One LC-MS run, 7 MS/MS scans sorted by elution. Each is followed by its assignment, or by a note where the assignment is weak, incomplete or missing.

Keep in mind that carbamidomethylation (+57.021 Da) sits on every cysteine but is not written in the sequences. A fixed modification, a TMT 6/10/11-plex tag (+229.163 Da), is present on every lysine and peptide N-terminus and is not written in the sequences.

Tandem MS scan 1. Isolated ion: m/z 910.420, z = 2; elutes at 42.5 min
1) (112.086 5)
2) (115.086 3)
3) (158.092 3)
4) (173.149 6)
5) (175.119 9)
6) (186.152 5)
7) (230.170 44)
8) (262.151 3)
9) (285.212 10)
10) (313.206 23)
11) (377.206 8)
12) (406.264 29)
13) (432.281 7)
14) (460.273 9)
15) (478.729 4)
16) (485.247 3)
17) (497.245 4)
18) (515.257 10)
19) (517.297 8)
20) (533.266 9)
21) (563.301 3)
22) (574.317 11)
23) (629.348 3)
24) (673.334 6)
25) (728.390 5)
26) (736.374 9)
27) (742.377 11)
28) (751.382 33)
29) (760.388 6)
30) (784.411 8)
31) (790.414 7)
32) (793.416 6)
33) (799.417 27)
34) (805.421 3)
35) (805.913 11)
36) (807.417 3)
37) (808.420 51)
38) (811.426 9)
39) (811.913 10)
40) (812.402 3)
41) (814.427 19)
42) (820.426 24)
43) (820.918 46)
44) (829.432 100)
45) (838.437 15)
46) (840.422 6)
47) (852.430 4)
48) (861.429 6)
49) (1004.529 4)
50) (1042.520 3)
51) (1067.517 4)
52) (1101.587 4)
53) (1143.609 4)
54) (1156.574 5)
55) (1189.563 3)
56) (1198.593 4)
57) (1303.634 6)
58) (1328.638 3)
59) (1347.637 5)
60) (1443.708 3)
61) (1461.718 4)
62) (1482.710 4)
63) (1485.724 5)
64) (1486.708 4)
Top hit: M(+15.99)FGGPGTAS(+79.97)RPSSSR 50%; or M(+15.99)FGGPGT(+79.97)ASRPSSSR 25%; or M(+15.99)FGGPGTASRPSS(+79.97)SR 5%; or M(+15.99)FGGPGTASRPS(+79.97)SSR 5%
The fragments leave the site open.
What each peak is (top candidate):
immonium R-17	112.086
y_1-17	158.092
y_1	175.119
tag ion	230.170
y_2	262.151
b_1	377.206
b_2-64	460.273
y_5-18	515.257
b_3-64	517.297
y_5	533.266
b_4-64	574.317
y_14-98^2	673.334
b_6-64	728.390
y_8-98	829.432
p-98^2	861.429
y_13-98	1198.593

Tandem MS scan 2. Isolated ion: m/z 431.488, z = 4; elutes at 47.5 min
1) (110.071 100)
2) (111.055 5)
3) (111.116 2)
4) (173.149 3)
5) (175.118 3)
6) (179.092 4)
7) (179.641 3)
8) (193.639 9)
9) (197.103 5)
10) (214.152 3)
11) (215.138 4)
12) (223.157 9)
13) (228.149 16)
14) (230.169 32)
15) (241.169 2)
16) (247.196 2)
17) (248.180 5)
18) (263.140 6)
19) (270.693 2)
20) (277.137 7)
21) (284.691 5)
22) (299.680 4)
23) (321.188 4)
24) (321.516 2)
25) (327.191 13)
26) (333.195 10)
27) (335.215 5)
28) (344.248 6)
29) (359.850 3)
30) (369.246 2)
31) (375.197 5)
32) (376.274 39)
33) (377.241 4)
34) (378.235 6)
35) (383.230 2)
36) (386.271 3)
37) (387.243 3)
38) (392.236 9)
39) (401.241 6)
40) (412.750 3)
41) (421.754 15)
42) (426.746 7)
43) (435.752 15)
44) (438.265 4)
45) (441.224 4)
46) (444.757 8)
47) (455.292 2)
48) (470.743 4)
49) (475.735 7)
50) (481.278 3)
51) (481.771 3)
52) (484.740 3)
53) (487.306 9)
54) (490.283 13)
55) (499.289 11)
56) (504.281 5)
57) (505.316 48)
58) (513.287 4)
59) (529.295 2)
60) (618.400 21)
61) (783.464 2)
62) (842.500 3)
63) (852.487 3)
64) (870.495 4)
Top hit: RS(+79.97)LTNSHLEK 99%
Bonds covered: 8 of 9
What each peak is:
immonium H	110.071
b_1^2	193.639
internal LT	215.138
b_2-98^2	228.149
tag ion	230.169
b_2^2	277.137
b_3-98^2	284.691
b_4-98^2	335.215
b_4-18^2	375.197
y_1	376.274
y_4^2	378.235
b_1	386.271
b_5-98^2	392.236
y_5^2	421.754
b_6-98^2	435.752
b_5^2	441.224
b_2-98	455.292
b_6-18^2	475.735
b_6^2	484.740
y_2-18	487.306
b_7-98^2	504.281
y_2	505.316
y_7^2	529.295
y_3	618.400
b_5-98	783.464
y_5	842.500
b_6-98	870.495

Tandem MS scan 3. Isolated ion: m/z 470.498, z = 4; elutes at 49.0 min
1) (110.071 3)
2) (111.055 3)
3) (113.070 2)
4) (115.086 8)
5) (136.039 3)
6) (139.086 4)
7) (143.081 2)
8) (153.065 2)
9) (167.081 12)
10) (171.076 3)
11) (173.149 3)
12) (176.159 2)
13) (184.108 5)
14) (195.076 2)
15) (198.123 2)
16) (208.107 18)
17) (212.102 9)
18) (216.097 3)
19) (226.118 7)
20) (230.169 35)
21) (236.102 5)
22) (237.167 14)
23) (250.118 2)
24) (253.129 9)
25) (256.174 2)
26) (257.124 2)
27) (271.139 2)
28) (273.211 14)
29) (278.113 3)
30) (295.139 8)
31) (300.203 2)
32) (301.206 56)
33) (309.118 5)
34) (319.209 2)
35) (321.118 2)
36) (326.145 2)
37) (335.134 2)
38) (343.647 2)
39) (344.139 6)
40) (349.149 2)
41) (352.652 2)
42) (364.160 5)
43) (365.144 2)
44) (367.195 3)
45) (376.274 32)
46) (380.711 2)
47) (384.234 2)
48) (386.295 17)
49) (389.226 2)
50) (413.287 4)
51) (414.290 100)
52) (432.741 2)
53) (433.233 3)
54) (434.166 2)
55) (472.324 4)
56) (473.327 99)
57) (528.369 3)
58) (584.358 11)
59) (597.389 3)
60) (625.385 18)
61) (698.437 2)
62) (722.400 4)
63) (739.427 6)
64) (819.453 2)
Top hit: ALPNNTSSS(+79.97)PQPK 85%; or ALPNNTS(+79.97)SSPQPK 5%
The fragments leave the site open.
Bonds covered: 7 of 12
What each peak is (top candidate):
internal PN-28	184.108
internal PQ-28	198.123
internal PN	212.102
internal NT	216.097
internal PQ	226.118
tag ion	230.169
y_2^2	237.167
a_1	273.211
b_1	301.206
internal PNN	326.145
y_1	376.274
y_5-98^2	384.234
a_2	386.295
b_2	414.290
y_2	473.327
y_3-17	584.358
a_4	597.389
b_4	625.385
y_4	698.437
b_5-17	722.400
b_5	739.427

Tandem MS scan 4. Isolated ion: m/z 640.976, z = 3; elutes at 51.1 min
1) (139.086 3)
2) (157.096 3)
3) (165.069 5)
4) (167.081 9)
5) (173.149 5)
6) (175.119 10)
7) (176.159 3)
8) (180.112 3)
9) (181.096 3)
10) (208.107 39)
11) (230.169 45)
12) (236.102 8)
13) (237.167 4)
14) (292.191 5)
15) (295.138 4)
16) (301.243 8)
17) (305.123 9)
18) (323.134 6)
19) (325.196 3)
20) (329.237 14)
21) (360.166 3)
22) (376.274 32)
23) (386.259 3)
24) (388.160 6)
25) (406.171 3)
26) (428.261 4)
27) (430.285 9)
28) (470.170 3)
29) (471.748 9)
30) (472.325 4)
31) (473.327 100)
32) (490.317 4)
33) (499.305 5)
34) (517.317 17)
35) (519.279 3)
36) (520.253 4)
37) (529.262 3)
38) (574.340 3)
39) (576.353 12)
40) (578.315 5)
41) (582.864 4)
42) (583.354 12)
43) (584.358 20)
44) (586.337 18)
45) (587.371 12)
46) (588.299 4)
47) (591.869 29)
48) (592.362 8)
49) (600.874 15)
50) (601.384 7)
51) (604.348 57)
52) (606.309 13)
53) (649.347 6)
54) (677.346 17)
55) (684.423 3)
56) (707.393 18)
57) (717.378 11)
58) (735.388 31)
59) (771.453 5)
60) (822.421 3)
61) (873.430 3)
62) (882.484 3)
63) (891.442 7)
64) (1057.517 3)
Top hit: VTSSMSS(+79.97)PSM(+15.99)QPK 90%; or VTSSMSSPS(+79.97)M(+15.99)QPK 5%
The fragments leave the site open.
Bonds covered: 9 of 12
What each peak is (top candidate):
tag ion	230.169
y_2^2	237.167
a_1	301.243
b_1	329.237
y_1	376.274
b_2	430.285
y_2	473.327
b_3-18	499.305
b_3	517.317
a_4	576.353
y_3-17	584.358
b_4-18	586.337
y_3	601.384
b_4	604.348
y_4-64	684.423
a_5	707.393
b_5-18	717.378
b_5	735.388
y_5-64	771.453
b_6	822.421
b_7-98	891.442

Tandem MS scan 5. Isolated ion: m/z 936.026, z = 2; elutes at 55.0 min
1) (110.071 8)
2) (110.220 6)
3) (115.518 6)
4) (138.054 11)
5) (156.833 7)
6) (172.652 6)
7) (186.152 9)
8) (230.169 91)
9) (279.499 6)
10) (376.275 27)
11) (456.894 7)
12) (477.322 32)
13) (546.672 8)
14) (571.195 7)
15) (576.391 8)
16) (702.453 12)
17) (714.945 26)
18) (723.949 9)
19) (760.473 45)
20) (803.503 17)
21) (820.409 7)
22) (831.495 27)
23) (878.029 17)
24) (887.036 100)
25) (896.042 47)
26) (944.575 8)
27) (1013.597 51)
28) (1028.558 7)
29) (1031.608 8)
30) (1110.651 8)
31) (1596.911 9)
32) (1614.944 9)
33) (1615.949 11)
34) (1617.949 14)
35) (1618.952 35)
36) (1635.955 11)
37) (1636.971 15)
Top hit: DKEIS(+79.97)PSVTK 98%
Bonds covered: 7 of 9
What each peak is:
tag ion	230.169
y_1	376.275
y_2	477.322
y_3	576.391
b_2	702.453
y_9-98^2	714.945
y_5	760.473
a_3	803.503
b_3	831.495
p-98^2	887.036
b_4	944.575
b_5-98	1013.597
b_6-98	1110.651

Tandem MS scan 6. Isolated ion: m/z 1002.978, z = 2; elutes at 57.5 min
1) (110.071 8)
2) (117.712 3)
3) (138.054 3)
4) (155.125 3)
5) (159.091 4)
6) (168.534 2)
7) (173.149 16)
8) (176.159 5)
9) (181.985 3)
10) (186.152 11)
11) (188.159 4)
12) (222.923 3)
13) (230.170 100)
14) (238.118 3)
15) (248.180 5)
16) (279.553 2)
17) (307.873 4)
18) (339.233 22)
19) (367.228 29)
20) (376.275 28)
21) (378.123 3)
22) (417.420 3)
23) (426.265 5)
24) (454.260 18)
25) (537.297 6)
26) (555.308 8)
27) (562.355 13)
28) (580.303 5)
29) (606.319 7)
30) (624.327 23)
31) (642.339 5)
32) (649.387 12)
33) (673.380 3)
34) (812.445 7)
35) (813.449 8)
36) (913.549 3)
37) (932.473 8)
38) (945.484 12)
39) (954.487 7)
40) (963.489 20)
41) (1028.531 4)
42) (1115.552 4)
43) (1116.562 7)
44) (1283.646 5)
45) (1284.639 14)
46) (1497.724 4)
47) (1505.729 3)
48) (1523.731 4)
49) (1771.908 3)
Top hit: HSTS(+79.97)PASSEYSWK 98%
Bonds covered: 10 of 12
What each peak is:
immonium H	110.071
immonium W	159.091
tag ion	230.170
a_1	339.233
b_1	367.228
y_1	376.275
a_2	426.265
b_2	454.260
b_3-18	537.297
b_3	555.308
y_2	562.355
b_4-98	624.327
y_3	649.387
y_4	812.445
y_6	1028.531
y_7	1115.552
y_9	1283.646

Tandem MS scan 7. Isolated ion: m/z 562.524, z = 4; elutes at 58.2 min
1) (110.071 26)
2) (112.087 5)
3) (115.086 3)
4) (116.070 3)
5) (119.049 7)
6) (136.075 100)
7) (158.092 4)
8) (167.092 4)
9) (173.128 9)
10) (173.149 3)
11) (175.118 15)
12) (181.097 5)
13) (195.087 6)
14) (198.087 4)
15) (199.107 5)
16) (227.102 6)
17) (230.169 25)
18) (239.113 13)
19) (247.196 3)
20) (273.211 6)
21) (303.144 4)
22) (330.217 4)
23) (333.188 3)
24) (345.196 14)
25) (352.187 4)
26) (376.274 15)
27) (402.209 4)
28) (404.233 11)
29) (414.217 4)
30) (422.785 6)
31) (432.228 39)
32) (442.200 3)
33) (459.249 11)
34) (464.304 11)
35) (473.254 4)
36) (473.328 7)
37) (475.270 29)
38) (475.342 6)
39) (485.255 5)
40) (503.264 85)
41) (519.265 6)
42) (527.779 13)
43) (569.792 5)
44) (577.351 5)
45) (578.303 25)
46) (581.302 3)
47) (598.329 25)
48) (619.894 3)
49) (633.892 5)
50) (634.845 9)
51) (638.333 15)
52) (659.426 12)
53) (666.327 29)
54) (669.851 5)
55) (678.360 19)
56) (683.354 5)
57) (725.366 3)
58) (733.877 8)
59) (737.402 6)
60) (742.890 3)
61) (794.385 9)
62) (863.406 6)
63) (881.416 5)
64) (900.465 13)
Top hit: DSAYQSITHYRPVS(+79.97)ASR 95%
Bonds covered: 8 of 16
What each peak is:
immonium H	110.071
immonium R-17	112.087
immonium Y	136.075
y_1-17	158.092
y_1	175.118
tag ion	230.169
internal TH	239.113
y_3	333.188
b_1	345.196
y_4-98	402.209
a_2	404.233
b_2-18	414.217
b_2	432.228
y_8-98^2	459.249
a_3	475.270
b_3-18	485.255
b_3	503.264
y_9-98^2	527.779
y_10-98^2	578.303
y_6-98	598.329
y_11-98^2	634.845
a_4	638.333
b_4	666.327
y_12-98^2	678.360
b_5	794.385
b_6-18	863.406
b_6	881.416

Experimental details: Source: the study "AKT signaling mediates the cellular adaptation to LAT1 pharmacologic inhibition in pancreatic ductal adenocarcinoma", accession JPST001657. Species sampled: Homo sapiens. Cell lysates digested, labelled with tandem mass tags, phosphopeptides enriched by immobilized metal affinity chromatography (stepwise elution fractions); LC-MS/MS on a Q Exactive with MS2-based TMT quantitation. The sample was digested using trypsin. Measurements were performed with Q Exactive as the instrument.